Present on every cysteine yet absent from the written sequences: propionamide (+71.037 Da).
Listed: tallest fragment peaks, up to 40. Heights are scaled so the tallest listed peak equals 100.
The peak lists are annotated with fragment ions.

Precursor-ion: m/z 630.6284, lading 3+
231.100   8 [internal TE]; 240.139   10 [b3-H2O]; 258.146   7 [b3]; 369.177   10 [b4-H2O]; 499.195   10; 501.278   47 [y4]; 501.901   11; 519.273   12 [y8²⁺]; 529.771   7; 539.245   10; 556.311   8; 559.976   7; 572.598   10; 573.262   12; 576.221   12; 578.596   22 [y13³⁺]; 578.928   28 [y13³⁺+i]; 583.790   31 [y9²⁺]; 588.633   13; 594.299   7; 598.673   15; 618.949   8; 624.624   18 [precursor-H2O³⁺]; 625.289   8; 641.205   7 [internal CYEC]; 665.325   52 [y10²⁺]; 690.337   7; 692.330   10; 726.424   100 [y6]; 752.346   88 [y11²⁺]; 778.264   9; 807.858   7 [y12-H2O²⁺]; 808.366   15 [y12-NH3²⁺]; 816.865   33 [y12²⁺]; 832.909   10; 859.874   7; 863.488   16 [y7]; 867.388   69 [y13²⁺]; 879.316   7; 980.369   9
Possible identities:
- GVTECYECHPKPTQR (0.99)
Calculated mass: 1888.8560 Da | Bonds covered: 9 of 14 | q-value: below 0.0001 | Observed mass: 1888.863 Da | Order not fixed by the main ion series: G1-V2, P10-K11, P12-R15

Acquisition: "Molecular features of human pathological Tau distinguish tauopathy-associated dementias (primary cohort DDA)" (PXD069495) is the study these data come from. The sample was prepared from Homo sapiens. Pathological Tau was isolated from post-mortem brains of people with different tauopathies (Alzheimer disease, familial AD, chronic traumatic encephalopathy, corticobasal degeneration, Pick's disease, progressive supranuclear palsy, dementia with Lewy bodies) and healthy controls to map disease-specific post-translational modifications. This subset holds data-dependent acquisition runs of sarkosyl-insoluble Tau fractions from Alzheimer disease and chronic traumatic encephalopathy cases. Sample details: material: cerebral cortex; clinical group: Alzheimer disease; extract: sarkosyl-insoluble fraction. Proteins were cut into peptides with trypsin. What were the spectra measured on? timsTOF Pro.